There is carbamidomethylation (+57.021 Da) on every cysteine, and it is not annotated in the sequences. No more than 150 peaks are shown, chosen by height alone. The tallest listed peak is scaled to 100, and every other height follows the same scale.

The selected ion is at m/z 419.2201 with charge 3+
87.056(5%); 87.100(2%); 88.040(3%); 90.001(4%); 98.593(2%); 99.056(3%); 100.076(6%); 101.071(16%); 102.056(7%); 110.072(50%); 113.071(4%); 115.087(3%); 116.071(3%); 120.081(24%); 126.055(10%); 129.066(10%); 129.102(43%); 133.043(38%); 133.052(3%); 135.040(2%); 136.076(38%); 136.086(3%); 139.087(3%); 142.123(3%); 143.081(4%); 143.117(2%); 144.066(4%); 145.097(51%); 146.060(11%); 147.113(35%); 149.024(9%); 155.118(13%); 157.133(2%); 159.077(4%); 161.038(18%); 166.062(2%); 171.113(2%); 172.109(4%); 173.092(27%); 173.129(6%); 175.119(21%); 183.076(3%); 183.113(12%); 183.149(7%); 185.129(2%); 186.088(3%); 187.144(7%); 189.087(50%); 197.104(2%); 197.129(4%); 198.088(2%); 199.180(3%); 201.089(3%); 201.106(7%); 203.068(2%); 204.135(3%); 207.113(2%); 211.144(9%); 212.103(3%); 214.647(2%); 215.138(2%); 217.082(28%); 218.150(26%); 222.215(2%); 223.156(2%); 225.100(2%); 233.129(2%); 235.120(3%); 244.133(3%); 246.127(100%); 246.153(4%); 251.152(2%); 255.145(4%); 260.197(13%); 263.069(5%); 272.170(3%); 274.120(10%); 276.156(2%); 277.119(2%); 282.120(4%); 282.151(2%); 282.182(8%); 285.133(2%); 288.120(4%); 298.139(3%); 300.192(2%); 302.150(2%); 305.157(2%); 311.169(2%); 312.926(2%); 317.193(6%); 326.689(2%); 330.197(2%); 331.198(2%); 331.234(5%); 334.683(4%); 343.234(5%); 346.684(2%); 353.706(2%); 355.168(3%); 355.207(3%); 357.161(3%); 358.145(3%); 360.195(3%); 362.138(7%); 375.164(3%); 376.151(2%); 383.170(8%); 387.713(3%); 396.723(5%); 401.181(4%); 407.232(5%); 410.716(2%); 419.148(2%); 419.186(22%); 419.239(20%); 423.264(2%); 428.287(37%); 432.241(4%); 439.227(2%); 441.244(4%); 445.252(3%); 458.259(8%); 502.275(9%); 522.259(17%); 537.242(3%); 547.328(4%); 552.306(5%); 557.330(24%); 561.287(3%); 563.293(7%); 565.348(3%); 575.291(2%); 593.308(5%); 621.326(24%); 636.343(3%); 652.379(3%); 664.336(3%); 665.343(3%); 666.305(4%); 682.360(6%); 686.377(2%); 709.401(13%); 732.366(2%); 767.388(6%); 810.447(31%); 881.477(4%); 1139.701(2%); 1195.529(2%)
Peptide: CLTATGSHPLAK (prob. 0.99)
Mass error: -0.5 ppm; Share of listed intensity explained: 37%; Cleavages seen: 10 of 11; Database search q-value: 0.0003; Protein match: Progranulin (GRN, A0A8C0M712); Stretches of unproven order: C1-L2
Peak assignments:
147.11,y1
218.15,y2
331.23,y3
428.29,y4
214.65,y4^2
565.35,y5
652.38,y6
326.69,y6^2
709.40,y7
355.21,y7^2
810.45,y8
881.48,y9
441.24,y9^2
274.12,b2
375.16,b3
129.10,y1-H2O
346.68,y7-NH3^2
396.72,y8-H2O^2
432.24,y9-H2O^2
357.16,b3-H2O
133.04,a1
246.13,a2
282.12,int GSH
282.18,int PLA
383.17,int TGSH
419.24,int HPLA
110.07,H immonium

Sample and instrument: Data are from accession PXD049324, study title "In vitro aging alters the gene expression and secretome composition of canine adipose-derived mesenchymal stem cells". In terms of species, the sample is from Canis lupus familiaris. 48 h serum-free DMEM conditioned medium; TCA/deoxycholate precipitation, DTT/IAA, trypsin digestion; EASY-nLC 1200 C18 2 h gradient; Q Exactive Plus DDA top-12. Experimental condition: strain: adipose-derived mesenchymal stem cells; material: secretome (conditioned culture medium); health: healthy donor; medium: serum-free DMEM low glucose, 48 h; extract: TCA/deoxycholate protein precipitation, trypsin digest. Enzymatic digestion was performed using trypsin. Acquired on Q Exactive Plus.